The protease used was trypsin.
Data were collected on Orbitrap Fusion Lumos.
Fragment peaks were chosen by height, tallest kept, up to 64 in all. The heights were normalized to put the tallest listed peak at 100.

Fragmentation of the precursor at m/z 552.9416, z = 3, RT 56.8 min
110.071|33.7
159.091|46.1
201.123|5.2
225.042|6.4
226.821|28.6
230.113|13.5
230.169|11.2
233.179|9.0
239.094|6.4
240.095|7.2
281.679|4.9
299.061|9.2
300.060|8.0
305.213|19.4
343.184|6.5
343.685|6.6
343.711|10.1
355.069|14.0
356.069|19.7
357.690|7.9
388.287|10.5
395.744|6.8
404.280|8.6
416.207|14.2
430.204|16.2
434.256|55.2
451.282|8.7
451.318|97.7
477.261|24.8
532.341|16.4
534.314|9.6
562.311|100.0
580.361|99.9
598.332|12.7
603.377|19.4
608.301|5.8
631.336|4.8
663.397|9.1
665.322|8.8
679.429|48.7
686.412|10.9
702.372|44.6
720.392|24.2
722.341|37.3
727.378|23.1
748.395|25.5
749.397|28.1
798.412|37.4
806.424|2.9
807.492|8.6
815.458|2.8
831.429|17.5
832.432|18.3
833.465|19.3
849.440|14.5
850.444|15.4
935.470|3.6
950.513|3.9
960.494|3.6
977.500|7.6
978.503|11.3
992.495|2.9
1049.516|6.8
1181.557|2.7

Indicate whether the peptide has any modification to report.
Yes, the peptide has a TMTpro tag on the N-terminus.

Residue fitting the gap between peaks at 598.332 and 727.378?
That is a gap of 129.046, so it matches glutamate (E) (residue mass 129.043).

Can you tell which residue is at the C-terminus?
R = arginine.

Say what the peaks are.
- 598.332: y4
- 727.378: y5
- 798.412: y6
- 935.470: y7
- 992.495: y8
- 1049.516: y9
- 477.261: b2
- 608.301: b3
- 665.322: b4
- 722.341: b5
- 430.204: b6²⁺
- 110.071: immonium H
- 305.213: whole tag

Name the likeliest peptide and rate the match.
(+304.21)-GDMGGHAEYFLR
How sure: 99%
Alternatives: none found

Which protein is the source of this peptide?
Cytochrome c domain-containing protein (Bd3207, Q6MIF2), residues 205 to 216.

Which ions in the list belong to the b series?
b2, b3, b4, b5 and b6.

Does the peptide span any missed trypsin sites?
No missed sites.

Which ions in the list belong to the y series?
y4, y5, y6, y7, y8 and y9.